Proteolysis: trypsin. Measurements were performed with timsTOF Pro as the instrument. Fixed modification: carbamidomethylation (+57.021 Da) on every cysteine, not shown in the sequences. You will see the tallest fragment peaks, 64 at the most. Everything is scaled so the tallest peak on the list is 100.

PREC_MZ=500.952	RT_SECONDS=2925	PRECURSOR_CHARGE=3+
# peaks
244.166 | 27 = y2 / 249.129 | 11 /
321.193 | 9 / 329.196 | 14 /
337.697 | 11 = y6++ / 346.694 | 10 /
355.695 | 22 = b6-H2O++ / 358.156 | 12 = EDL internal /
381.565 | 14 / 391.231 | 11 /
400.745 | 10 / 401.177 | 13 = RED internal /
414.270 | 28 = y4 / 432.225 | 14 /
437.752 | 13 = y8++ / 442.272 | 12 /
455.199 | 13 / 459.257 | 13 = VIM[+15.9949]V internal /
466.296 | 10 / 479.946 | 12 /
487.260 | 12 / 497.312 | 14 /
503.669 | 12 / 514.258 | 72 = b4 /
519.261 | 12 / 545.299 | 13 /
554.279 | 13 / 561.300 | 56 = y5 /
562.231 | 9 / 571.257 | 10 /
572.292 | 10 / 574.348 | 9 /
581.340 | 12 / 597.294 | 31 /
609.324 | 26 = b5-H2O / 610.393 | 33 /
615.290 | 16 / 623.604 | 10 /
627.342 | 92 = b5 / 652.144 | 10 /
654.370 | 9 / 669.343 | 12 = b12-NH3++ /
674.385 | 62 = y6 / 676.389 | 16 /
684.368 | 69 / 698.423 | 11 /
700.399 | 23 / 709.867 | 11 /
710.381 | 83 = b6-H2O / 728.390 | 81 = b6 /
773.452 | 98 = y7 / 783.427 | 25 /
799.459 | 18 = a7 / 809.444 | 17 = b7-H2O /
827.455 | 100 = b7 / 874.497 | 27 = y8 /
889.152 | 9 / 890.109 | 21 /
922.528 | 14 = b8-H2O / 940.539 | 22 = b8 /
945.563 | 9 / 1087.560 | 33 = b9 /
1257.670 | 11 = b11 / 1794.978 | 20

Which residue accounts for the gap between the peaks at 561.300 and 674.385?
For a gap of 113.085, the match is leucine or isoleucine (L/I), with residue mass 113.084.

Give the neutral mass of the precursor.
By the relation M = (m/z − 1.00728) × 3, M is 1499.834 Da.

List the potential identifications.
IREDLTVIM[+15.9949]VAPK, probability 0.99

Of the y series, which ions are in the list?
y2, y4, y5, y6, y7 and y8.

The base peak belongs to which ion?
You are looking at b7 at m/z 827.455, which corresponds to the first 7 residues (IREDLTV), charge 1+.

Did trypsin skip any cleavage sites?
1 found, after R2.

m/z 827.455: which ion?
That peak, m/z 827.455, is b7: the first 7 residues (IREDLTV), charge 1+.